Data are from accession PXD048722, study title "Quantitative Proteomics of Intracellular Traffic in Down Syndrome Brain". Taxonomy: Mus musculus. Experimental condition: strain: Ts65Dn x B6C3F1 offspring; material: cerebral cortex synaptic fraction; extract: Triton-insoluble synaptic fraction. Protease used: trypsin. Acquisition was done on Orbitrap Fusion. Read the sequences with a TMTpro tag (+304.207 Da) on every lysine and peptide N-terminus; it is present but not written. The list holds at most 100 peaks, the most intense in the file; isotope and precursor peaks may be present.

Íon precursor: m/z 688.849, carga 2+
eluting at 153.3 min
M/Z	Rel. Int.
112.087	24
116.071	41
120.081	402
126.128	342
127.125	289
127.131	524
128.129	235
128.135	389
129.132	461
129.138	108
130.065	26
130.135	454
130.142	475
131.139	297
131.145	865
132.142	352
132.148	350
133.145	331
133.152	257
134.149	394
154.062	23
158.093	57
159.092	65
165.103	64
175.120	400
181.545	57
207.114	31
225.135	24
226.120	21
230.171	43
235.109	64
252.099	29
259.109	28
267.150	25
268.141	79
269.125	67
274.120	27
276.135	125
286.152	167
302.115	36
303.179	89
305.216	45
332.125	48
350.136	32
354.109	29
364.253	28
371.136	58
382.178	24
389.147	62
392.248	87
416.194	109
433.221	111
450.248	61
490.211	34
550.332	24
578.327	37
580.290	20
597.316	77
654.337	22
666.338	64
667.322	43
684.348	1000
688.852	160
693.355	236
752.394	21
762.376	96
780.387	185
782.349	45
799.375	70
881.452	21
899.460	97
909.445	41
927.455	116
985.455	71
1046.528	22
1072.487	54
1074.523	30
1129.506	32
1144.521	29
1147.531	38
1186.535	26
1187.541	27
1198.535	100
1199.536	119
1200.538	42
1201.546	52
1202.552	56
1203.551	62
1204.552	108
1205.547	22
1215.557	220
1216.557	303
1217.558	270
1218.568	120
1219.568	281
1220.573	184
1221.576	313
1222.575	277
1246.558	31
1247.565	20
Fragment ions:
| m/z | ion |
|---|---|
| 175.120 | y1+ +R |
| 303.179 | y2+ +Q |
| 450.248 | y3+ +F |
| 597.316 | y4+ +F |
| 684.348 | y5+ +S |
| 799.375 | y6+ +D |
| 985.455 | y7+ +W |
| 392.248 | b1+ +S |
| 578.327 | b2+ +W |
| 693.355 | b3+ +D |
| 780.387 | b4+ +S |
| 927.455 | b5+ +F |
| 1074.523 | b6+ +F |
| 158.093 | y1-NH3+ |
| 286.152 | y2-NH3+ |
| 433.221 | y3-NH3+ |
| 580.290 | y4-NH3+ |
| 666.338 | y5-H2O+ |
| 667.322 | y5-NH3+ |
| 782.349 | y6-NH3+ |
| 762.376 | b4-H2O+ |
| 909.445 | b5-H2O+ |
| 364.253 | a1+ |
| 550.332 | a2+ |
| 752.394 | a4+ |
| 899.460 | a5+ |
| 1046.528 | a6+ |
| 688.852 | prec++ |
| 207.114 | int. SF-CO |
| 235.109 | int. SF |
| 274.120 | int. WD-CO |
| 276.135 | int. FQ |
| 302.115 | int. WD |
| 332.125 | int. DSF-H2O |
| 350.136 | int. DSF |
| 371.136 | int. WDS-H2O |
| 382.178 | int. SFF |
| 389.147 | int. WDS |
| 112.087 | Imm-R-NH3 |
| 120.081 | Imm-F |
| 159.092 | Imm-W |
| 305.216 | tag ion |
| 126.128 | reporter |
| 127.125 | reporter |
| 127.131 | reporter |
| 128.129 | reporter |
| 128.135 | reporter |
| 129.132 | reporter |
| 129.138 | reporter |
| 130.135 | reporter |
| 130.142 | reporter |
| 131.139 | reporter |
| 131.145 | reporter |
| 132.142 | reporter |
| 132.148 | reporter |
| 133.145 | reporter |
| 133.152 | reporter |
| 134.149 | reporter |
Match: SWDSFFQR (confidence 0.99)
Calculated mass: 1375.6845 Da
Share of listed intensity explained: 75%
Cleavages seen: 7 of 7
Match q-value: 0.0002
Organism: Mus musculus
Order taken from the database: none